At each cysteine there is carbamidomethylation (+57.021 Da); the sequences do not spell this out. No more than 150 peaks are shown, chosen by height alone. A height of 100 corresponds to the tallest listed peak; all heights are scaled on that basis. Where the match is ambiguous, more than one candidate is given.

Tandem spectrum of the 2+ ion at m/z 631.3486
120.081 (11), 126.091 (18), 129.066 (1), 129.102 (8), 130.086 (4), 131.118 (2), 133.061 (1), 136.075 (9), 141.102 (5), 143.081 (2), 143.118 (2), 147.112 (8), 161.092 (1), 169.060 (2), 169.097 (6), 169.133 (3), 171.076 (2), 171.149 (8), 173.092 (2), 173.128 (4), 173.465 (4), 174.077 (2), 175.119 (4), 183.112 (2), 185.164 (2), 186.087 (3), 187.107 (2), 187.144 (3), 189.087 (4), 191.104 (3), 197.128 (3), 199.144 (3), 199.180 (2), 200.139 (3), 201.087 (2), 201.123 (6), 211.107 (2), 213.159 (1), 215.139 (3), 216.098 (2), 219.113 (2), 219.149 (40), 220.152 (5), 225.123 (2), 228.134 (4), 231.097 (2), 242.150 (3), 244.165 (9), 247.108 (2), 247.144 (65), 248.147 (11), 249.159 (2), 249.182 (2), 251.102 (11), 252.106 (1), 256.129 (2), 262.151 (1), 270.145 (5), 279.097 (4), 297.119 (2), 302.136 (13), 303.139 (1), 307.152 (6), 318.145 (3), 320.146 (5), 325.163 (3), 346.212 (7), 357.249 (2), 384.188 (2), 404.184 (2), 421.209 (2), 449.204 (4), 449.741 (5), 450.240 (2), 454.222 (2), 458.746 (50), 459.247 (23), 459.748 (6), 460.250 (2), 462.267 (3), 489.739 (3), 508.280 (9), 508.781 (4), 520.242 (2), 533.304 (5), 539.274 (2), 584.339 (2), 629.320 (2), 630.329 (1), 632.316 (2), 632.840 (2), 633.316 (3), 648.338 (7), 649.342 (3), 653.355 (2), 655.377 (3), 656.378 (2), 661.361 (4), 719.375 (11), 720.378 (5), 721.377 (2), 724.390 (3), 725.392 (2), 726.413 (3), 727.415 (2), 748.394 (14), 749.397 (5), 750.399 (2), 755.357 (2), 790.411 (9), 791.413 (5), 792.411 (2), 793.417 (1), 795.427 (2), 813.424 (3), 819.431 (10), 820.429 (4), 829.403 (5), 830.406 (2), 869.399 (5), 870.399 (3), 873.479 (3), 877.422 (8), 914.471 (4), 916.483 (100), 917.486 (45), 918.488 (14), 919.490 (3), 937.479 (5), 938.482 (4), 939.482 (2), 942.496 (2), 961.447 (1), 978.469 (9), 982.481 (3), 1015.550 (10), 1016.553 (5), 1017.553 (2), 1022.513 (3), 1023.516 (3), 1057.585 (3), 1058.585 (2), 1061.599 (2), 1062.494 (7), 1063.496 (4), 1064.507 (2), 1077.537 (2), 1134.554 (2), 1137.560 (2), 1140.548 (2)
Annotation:
ion	m/z
y9	916.48
b2	247.14
y9++	458.75
y9 iso1	917.49
a2	219.15
y9++ iso1	459.25
y7	748.39
y9 iso2	918.49
Imm-F	120.08
b2 iso1	248.15
y8	819.43
y10	1015.55
y10++	508.28
b3	346.21
y9++ iso2	459.75
int PA	169.10
int TV	201.12
a2 iso1	220.15
y10 iso1	1016.55
y7 iso1	749.40
y5	533.30
int PA-CO	141.10
y9-H2O++	449.74
int TV-CO	173.13
y1	175.12
y6	661.36
y10++ iso1	508.78
y8 iso1	820.43
int VP	197.13
y9 iso3	919.49
y4	462.27
int VP-CO	169.13
int VS	187.11
int PAS	256.13
y9-H2O++ iso1	450.24
int TV-H2O	183.11
y10 iso2	1017.55
int AT	173.09
int SQ	216.10
y7 iso2	750.40
int PASQ	384.19
y9++ iso3	460.25
y2	262.15
ID: VFVPASQATVSR
Confidence in the match: confident
Modified residues: none
Calculated monoisotopic mass: 1260.6826 Da
Mass error: +0.0 ppm
Explained intensity: 58%
Bond coverage: 9 of 11
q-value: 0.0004
Order not fixed by the main ion series: V1-F2, T9-V10

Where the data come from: Digestion was done with trypsin. Instrument = Orbitrap Fusion; fragmentation = HCD.